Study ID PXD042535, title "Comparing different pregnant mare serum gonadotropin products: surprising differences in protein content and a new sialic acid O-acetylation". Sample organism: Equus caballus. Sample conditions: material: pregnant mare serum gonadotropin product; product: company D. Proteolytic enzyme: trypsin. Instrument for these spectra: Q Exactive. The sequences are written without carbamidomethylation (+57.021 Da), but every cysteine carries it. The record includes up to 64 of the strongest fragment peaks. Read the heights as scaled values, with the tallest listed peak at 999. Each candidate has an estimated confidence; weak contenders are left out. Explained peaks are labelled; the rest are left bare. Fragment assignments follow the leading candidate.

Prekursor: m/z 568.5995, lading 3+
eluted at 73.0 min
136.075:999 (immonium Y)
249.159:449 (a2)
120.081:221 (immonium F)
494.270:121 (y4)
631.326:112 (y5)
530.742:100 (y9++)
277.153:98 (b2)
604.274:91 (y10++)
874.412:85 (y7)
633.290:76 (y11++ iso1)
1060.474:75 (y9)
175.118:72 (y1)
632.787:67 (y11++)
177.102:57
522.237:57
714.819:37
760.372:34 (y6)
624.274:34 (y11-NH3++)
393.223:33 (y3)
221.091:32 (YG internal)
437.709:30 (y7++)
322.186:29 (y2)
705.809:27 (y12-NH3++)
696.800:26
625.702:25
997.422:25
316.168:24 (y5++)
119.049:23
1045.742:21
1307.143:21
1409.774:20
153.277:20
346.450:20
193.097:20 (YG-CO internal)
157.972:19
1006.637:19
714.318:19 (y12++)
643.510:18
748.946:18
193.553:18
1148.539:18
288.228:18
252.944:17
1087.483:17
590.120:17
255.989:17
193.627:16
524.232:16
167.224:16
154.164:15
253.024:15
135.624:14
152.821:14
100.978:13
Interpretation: YLYGFGENEHTAFR, 99%
Theoretical neutral mass: 1702.7740 Da | Precursor mass error: +1.6 ppm | Bonds covered: 11 of 13 | Protein match: Maltase-glucoamylase (MGAM, A0A3Q2LDB5)